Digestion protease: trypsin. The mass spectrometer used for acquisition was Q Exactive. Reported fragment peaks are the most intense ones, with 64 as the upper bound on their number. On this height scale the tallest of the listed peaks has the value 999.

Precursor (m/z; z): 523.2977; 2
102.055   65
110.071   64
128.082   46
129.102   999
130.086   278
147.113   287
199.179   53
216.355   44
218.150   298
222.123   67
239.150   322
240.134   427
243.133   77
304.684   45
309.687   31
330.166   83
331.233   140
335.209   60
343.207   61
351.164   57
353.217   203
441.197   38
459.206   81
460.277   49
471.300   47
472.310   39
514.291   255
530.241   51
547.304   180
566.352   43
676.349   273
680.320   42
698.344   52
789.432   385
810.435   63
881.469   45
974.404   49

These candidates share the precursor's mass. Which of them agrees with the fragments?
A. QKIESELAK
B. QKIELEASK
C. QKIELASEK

The answer is A.

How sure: secure
Identified fragments: y1-H2O at 129.102; b2-NH3 at 240.134; y7 at 789.432; b2-H2O at 239.150; y2 at 218.150; y1 at 147.113; y1-NH3 at 130.086; y6 at 676.349; p-H2O 2+ at 514.291; b3-NH3 at 353.217; y5 at 547.304; y3 at 331.233; y6-NH3 2+ at 330.166; int. IESE at 459.206; int. IE at 243.133; imm. E at 102.055; b7-H2O at 810.435; b6-NH3 at 698.344; y4 at 460.277; b8-H2O at 881.469